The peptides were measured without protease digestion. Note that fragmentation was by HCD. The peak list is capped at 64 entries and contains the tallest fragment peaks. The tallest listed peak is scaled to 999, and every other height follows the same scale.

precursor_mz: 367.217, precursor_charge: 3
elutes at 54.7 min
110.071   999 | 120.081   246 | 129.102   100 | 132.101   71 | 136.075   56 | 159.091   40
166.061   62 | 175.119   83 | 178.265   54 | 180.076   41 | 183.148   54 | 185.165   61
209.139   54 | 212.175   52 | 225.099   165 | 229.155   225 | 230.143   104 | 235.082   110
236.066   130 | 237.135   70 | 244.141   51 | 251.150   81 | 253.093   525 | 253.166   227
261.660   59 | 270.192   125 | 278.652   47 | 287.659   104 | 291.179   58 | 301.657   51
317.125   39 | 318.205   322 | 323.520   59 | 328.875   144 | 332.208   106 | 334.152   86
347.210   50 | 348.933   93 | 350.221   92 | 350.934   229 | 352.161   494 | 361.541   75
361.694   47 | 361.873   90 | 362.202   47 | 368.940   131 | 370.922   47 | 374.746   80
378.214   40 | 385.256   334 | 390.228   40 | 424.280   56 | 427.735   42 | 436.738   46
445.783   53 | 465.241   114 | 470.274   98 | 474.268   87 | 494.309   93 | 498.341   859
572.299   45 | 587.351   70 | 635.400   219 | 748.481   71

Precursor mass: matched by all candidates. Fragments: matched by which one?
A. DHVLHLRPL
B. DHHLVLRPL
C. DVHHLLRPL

Which one? A, DHVLHLRPL. Tally of matched b and y ions: 13 for A, 7 for B and 8 for C.

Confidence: very strong, 99%
What each peak is:
mz,ion
110.071,Imm-H
132.101,y1
209.139,internal HV-CO
225.099,a2
229.155,y2
235.082,b2-H2O
237.135,internal HV
251.150,internal LH
253.093,b2
270.192,internal LR
301.657,b5^2
318.205,y5^2
328.875,y8^3
334.152,b3-H2O
350.221,internal HVL
352.161,b3
361.541,precursor-NH3^3
361.873,precursor-NH3^3 iso1
374.746,y6^2
385.256,y3
424.280,y7^2
427.735,b7-NH3^2
465.241,b4
498.341,y4
635.400,y5
748.481,y6